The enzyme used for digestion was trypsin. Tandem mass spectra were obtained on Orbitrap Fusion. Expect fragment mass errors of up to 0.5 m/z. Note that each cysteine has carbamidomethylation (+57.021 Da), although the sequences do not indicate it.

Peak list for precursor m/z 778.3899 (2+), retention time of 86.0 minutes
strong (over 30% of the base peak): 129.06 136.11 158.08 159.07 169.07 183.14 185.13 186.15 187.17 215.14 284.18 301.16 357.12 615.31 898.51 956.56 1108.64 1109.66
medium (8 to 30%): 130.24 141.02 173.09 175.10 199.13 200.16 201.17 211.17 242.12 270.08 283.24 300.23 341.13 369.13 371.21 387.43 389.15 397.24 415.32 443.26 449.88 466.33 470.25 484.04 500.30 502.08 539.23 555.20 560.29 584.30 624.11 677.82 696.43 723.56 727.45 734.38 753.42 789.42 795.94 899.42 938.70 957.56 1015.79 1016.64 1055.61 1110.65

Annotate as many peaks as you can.
129.06 (y(1)-H2O+) | 158.08 (a(2)+) | 169.07 (b(2)-NH3+) | 186.15 (b(2)+) | 284.18 (y(2)+) | 301.16 (b(3)+) | 397.24 (y(3)-H2O+) | 415.32 (y(3)+) | 449.88 (y(7)++) | 615.31 (y(5)+) | 727.45 (a(7)+) | 898.51 (y(7)+) | 899.42 (y(7)+ isotope) | 1108.64 (y(9)+) | 1109.66 (y(9)+ isotope)

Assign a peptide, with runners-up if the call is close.
1. NADFPLPWSIMHK, very strong

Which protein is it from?
Alpha/beta-fold C-C bond hydrolase (MSMEI_2827, I7G7R3), residues 223 to 235; the same sequence is also encoded elsewhere (other genes: 1).

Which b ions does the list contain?
b2 and b3.

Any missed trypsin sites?
No missed sites.

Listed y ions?
y2, y3, y5, y7 and y9.